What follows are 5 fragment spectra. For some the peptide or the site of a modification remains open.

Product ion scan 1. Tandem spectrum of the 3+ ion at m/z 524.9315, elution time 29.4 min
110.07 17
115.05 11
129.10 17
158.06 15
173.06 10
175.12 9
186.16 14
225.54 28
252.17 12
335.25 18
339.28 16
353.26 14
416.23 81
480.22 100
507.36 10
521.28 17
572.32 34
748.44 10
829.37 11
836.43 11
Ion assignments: immonium H 110.07, b1 158.06, y1 175.12, y4-CH4SO 416.23, y4 480.22, b4 521.28, y6-CH4SO 572.32, b7 836.43
Proposed sequence: [Carbamyl]-NLLHVTDTGVGM[Oxidation]TR
How sure: uncertain, 40%
Also possible: something else (uncertain, 60%)

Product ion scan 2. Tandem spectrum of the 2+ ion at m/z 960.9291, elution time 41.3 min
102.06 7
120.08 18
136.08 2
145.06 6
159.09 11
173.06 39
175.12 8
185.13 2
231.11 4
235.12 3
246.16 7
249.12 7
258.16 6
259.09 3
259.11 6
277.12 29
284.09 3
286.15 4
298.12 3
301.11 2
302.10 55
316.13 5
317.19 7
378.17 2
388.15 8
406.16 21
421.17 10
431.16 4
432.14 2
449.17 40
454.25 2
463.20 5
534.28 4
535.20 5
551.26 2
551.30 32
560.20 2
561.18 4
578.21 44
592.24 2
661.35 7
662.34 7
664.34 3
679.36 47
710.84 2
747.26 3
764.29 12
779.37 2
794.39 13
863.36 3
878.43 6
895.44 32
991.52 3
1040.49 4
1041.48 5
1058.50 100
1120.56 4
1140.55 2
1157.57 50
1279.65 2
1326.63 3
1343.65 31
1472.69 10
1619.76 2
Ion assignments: immonium E 102.06, immonium F 120.08, immonium Y 136.08, a1 145.06, immonium W 159.09, b1 173.06, y1 175.12, PH internal 235.12, y2 246.16, EF-CO internal 249.12, WV-CO internal 258.16, EF-H2O internal 259.11, EF internal 277.12, b2-H2O 284.09, WV internal 286.15, EW-H2O internal 298.12, b2 302.10, EW internal 316.13, y3 317.19, EFE-H2O internal 388.15, EFE internal 406.16, a3 421.17, b3-H2O 431.16, b3 449.17, y4 454.25, FEW internal 463.20, y5-NH3 534.28, y5 551.30, b4-H2O 560.20, b4 578.21, EFEW internal 592.24, y6-NH3 662.34, y6 679.36, b5 764.29, y7 794.39, b6 863.36, y8 895.44, y9-H2O 1040.49, y9-NH3 1041.48, y9 1058.50, y10-NH3 1140.55, y10 1157.57, y11-NH3 1326.63, y11 1343.65, y12 1472.69, y13 1619.76
Proposed sequence: [Carbamyl]-EEFEWVYTDQPHAAR
How sure: probable, 90%
Precursor mass error: -0.1 ppm
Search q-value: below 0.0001
Protein's organism: Mus musculus

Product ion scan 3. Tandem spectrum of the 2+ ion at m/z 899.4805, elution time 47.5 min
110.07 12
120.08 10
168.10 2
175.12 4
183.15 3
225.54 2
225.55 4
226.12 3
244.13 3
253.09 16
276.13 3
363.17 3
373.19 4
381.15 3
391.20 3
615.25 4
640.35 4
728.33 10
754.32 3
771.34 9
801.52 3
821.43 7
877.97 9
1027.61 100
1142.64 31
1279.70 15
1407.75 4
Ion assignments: immonium H 110.07, immonium F 120.08, y1 175.12, b2-H2O 226.12, b2 244.13, HD internal 253.09, FQ internal 276.13, SFQ internal 363.17, b3-H2O 373.19, QHD internal 381.15, b3 391.20, y11++ 640.35, b6-NH3 754.32, b6 771.34, y7 801.52, y14++ 821.43, y9 1027.61, y10 1142.64, y11 1279.70, y12 1407.75
Proposed sequence: [Carbamyl]-LSFQHDPETSVLILR
How sure: probable, 85%
Also possible: something else (outside chance, 15%)
Precursor mass error: +2.4 ppm
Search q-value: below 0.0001
Protein's organism: Mus musculus

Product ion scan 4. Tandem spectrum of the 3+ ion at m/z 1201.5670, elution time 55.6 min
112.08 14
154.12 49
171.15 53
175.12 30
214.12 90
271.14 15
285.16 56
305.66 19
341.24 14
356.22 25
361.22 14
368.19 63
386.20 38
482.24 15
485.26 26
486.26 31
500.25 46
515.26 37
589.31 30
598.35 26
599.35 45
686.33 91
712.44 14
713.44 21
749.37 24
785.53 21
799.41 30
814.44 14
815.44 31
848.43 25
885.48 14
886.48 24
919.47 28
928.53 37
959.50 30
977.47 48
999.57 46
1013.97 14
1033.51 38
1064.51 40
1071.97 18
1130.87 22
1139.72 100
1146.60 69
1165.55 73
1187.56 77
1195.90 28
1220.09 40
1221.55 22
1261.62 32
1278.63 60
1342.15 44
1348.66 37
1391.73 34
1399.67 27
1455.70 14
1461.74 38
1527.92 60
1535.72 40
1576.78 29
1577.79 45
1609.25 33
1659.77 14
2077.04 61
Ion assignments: y1 175.12, b2 214.12, b3 285.16, y3 361.22, b4-H2O 368.19, b4 386.20, b5-H2O 515.26, y6 749.37, y7 848.43, y8 919.47, b17++ 1013.97, y9 1033.51, y10 1146.60, parent-NH3+++ 1195.90, y21++ 1220.09, y11 1261.62, b12 1348.66, y25++ 1455.70, y13 1461.74, y26++ 1535.72, y14 1576.78, y14 M+1 1577.79, y27++ 1609.25, y28++ 1659.77
Proposed sequence: [Carbamyl]-GLATFC[Carbamidomethyl]LDKDALRDEYDDLSDLNAVQMESVR
How sure: probable, 90%
Precursor mass error: +3.5 ppm
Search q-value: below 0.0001
Protein's organism: Mus musculus

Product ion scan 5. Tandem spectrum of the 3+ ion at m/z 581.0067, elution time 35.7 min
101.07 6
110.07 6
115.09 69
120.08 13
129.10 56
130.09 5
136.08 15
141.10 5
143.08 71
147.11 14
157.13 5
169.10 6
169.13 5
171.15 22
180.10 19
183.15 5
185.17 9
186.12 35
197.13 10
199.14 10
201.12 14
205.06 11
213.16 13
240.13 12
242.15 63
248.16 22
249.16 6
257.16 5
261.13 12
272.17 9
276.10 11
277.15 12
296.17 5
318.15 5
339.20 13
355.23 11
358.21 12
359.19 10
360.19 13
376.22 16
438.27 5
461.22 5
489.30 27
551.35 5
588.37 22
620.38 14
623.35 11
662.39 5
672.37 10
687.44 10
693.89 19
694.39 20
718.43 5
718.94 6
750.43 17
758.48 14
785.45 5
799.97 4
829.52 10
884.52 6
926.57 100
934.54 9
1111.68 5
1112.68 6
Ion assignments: immonium Q 101.07, a1 115.09, y1-H2O 129.10, y1-NH3 130.09, PA-CO internal 141.10, b1 143.08, y1 147.11, PA internal 169.10, VV-CO internal 171.15, y3-NH3++ 180.10, VI-CO internal 185.17, GK internal 186.12, VV internal 199.14, M[Oxidation]G internal 205.06, VI internal 213.16, PAA internal 240.13, b2 242.15, y2 248.16, AGK internal 257.16, IM[Oxidation] internal 261.13, M[Oxidation]GA internal 276.10, IM[Oxidation]G internal 318.15, PAAV internal 339.20, b3 355.23, y3-H2O 358.21, y3-NH3 359.19, VIM[Oxidation] internal 360.19, y3 376.22, b4-CH4SO 438.27, y4 489.30, PAAVVL internal 551.35, y5 588.37, y13++ 620.38, b7-CH4SO 623.35, y6 687.44, y14++ 693.89, y14++ M+1 694.39, y15-CH4SO++ 718.43, y15-CH4SO++ M+1 718.94, y15++ 750.43, y7 758.48, y16++ 799.97, y8 829.52, y9 926.57, y11 1111.68, y11 M+1 1112.68
Proposed sequence: [Carbamyl]-VVIM[Oxidation]GAGKPAAVVLQTK
How sure: probable, 90%
Precursor mass error: +0.9 ppm
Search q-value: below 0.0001
Protein's organism: Mus musculus

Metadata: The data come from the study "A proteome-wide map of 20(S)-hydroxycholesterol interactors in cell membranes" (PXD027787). Origin (species): Mus musculus. Biotinylated probe pulldowns from NIH3T3 cell lysates; on-bead reduction, alkylation and trypsin digestion; C18 stage-tip desalting; TMT6/TMT10 labelling or label-free; Orbitrap Eclipse with real-time search and Q Exactive HF. Experimental condition: strain: NIH3T3; material: cell lysate; extract: biotinylated 20(S)-hydroxycholesterol probe pulldown. enzyme=trypsin. Fragmentation type: HCD.